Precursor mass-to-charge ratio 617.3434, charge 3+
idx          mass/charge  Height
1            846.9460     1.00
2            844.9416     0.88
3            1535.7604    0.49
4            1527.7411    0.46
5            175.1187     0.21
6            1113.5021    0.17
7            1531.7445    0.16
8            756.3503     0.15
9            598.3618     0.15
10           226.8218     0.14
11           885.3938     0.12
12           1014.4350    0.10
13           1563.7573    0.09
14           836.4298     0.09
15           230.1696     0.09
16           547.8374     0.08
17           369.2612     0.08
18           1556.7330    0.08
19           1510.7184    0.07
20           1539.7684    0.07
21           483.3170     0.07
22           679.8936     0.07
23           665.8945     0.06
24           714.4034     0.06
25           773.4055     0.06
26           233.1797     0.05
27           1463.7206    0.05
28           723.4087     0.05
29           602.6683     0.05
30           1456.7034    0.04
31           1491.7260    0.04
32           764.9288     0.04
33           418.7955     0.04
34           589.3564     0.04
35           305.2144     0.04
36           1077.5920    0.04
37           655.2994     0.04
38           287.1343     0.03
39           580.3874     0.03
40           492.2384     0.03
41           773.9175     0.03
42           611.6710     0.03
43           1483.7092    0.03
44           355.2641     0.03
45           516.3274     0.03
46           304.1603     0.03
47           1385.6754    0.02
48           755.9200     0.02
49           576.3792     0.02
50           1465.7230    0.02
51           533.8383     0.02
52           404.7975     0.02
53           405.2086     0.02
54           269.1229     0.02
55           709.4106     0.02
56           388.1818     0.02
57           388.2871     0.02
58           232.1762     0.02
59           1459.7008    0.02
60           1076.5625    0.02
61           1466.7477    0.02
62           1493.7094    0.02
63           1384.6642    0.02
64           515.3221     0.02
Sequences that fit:
- (tmtpro)-K(tmtpro)VEETYSTER, confident, 99%
PTMs: a TMTpro tag on the N-terminus and a TMTpro tag on K1
Chemical formula: C68[13C]14H134N16[15N]4O27
Precursor mass error: +0.3 ppm
Measured neutral mass: 1849.008 Da
Ions assigned: 175.12 y1, 287.13 y2-NH3, 304.16 y2, 305.21 tag ion, 369.26 b1^2, 388.18 y3-NH3, 405.21 y3, 418.80 b2^2, 483.32 b3^2, 492.24 y4, 547.84 b4^2, 589.36 b5-H2O^2, 598.36 b5^2, 611.67 parent-NH3^3, 655.30 y5, 679.89 b6^2, 714.40 b7-H2O^2, 723.41 b7^2, 756.35 y6, 764.93 b8-H2O^2, 885.39 y7, 1014.44 y8, 1113.50 y9

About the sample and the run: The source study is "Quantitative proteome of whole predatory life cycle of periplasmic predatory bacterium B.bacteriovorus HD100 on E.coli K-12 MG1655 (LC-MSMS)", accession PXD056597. Source species: Bdellovibrio bacteriovorus HD100. Protease for the digest: trypsin. Acquired on Orbitrap Fusion Lumos.